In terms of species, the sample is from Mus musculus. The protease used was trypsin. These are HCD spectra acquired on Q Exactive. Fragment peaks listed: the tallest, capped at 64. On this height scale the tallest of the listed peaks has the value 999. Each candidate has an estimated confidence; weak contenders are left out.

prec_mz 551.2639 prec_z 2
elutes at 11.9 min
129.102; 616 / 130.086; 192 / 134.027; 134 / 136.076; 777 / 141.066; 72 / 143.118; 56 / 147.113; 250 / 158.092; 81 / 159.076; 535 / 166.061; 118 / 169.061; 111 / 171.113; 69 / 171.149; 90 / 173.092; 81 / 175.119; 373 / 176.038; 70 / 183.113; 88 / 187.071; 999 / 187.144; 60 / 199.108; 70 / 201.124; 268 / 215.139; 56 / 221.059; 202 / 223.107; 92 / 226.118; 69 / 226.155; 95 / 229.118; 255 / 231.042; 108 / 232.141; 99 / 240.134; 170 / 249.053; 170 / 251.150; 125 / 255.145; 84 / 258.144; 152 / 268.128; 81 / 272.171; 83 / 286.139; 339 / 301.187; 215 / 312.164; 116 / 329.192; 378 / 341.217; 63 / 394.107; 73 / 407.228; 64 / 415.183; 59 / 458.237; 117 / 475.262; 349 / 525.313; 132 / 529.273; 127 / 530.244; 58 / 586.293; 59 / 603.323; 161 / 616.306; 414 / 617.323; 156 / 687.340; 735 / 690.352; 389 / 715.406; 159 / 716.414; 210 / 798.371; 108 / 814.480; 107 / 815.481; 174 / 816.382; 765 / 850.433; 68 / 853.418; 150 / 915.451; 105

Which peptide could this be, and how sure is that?
DAVEASAEGPR
Estimated confidence: near certain
Alternative assignments: none in contention

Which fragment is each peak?
143.118 (internal AV-CO), 158.092 (y1-NH3+), 159.076 (a2+), 169.061 (b2-H2O+), 171.113 (internal AV), 175.119 (y1+), 187.071 (b2+), 201.124 (internal VE-CO), 229.118 (internal VE), 255.145 (y2-NH3+), 258.144 (a3+), 268.128 (b3-H2O+), 272.171 (y2+), 286.139 (b3+), 312.164 (y3-NH3+), 329.192 (y3+), 415.183 (b4+), 458.237 (y4+), 529.273 (y5+), 616.306 (y6+), 687.340 (y7+), 798.371 (y8-H2O+), 816.382 (y8+), 915.451 (y9+)

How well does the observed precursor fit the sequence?
The error is +3.1 ppm, given a calculated m/z of 551.2622.